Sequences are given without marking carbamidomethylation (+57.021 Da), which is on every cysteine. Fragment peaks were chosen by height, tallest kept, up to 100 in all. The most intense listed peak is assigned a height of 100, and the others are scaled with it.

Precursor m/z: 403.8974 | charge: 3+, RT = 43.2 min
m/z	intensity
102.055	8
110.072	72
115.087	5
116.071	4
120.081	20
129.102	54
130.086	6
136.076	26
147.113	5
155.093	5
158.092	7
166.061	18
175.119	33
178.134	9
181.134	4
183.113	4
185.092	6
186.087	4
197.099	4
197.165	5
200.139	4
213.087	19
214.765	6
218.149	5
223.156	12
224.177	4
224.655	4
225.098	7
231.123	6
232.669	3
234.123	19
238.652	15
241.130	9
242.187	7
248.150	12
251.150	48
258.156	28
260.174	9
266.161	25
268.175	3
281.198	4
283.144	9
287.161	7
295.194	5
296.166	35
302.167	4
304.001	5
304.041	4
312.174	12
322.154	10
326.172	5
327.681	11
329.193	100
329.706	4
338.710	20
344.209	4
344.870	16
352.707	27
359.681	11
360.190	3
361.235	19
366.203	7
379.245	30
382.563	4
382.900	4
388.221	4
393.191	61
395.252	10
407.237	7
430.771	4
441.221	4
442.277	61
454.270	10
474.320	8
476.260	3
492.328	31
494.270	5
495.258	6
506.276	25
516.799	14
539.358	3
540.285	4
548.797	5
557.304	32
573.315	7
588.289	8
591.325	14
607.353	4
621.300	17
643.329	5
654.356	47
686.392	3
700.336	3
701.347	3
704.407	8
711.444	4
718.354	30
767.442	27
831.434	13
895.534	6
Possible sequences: {"LHKLPDIAM[+15.9949]R": "near certain"}
Elemental formula: C53H92N16O14S; Precursor error: +0.3 ppm; Matched intensity: 59%; Cleavages seen: 9 of 9; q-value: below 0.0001; Precursor neutral mass: 1208.670 Da; Order taken from the database: none
Annotated peaks: 110.07 H immonium, 158.09 y1-NH3, 175.12 y1, 197.10 y3++, 223.16 a2, 251.15 b2, 258.16 y2-CH4SO, 295.19 b5++, 322.15 y2, 326.17 internal LPD, 327.68 y6-CH4SO++, 329.19 y3-CH4SO, 352.71 b6++, 359.68 y6++, 361.24 b3-H2O, 366.20 y9+++, 379.25 b3, 382.56 parent-CH4SO+++, 382.90 parent-CH4SO+++ 13C, 393.19 y3, 442.28 y4-CH4SO, 474.32 b4-H2O, 492.33 b4, 506.28 y4, 516.80 y9-CH4SO++, 540.29 y9-NH3++, 548.80 y9++, 557.30 y5-CH4SO, 621.30 y5, 654.36 y6-CH4SO, 686.39 b6-H2O, 704.41 b6, 718.35 y6, 767.44 y7-CH4SO, 831.43 y7, 895.53 y8-CH4SO

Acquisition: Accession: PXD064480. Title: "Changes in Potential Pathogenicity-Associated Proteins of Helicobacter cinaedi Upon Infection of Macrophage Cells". The sample material stems from Helicobacter cinaedi CCUG 18818 = ATCC BAA-847. Recorded for this sample: strain: ATCC BAA-847. Enzyme: trypsin. Analysis was carried out on Q Exactive HF.